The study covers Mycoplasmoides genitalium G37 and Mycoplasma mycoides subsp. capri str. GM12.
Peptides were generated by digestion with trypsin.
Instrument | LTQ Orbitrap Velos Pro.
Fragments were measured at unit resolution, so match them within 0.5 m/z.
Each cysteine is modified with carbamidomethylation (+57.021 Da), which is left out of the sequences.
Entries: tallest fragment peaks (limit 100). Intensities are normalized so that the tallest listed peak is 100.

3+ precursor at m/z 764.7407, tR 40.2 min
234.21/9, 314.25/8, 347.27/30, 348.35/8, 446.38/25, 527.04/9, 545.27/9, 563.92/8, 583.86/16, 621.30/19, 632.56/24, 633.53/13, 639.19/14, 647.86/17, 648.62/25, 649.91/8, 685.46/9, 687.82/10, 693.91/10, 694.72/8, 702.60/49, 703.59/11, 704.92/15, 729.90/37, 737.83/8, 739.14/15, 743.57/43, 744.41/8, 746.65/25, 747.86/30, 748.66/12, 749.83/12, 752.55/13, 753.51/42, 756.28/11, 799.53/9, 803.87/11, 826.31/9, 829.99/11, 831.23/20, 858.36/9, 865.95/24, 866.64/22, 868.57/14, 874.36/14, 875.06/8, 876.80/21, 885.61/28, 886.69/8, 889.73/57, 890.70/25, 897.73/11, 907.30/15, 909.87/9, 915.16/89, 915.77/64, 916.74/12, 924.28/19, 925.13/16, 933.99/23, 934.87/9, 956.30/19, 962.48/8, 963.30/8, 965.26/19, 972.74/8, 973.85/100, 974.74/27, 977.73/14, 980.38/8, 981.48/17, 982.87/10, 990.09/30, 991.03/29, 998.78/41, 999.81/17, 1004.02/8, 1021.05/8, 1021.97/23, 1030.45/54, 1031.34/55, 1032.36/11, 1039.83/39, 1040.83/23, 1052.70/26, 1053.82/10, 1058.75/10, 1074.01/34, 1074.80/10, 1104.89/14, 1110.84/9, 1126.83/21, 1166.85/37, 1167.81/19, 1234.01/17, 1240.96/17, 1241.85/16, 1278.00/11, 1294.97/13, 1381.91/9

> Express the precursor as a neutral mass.
Mass (neutral) 2291.200 Da, computed as (m/z − 1.00728) × 3.

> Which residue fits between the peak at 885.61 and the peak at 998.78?
For a gap of 113.17, the match is leucine or isoleucine (L/I), with residue mass 113.08.

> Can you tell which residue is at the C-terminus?
K, lysine.

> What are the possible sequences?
{"TLVLNTENIQNYEQSVVLSK": "near certain"}

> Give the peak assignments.
b17(2+)	973.85
b16-H2O(2+)	915.16
y8	889.73
b18(2+)	1030.45
b12(2+)	702.60
y7-NH3 or a7	743.57
b7-H2O	753.51
b9	998.78
y18(2+)	1039.83
y10	1166.85
b19(2+)	1074.01
y3	347.27
y17(2+)	990.09
b8	885.61
y9	1052.70
y4	446.38
y8 iso1	890.70
y6	632.56
b10	1126.83
y15(2+)	876.80
b14(2+)	831.23
b16(2+)	924.28
b11(2+)	621.30
y10 iso1	1167.81
y11(2+)	647.86
b9 iso1	999.81
y10(2+)	583.86
y6 iso1	633.53
y11	1294.97
y9 iso1	1053.82
y14(2+)	826.31
y2	234.21
b3	314.25
b8 iso1	886.69
b10(2+)	563.92

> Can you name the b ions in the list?
b3, b8, b9, b10, b11, b12, b14, b16, b17, b18 and b19.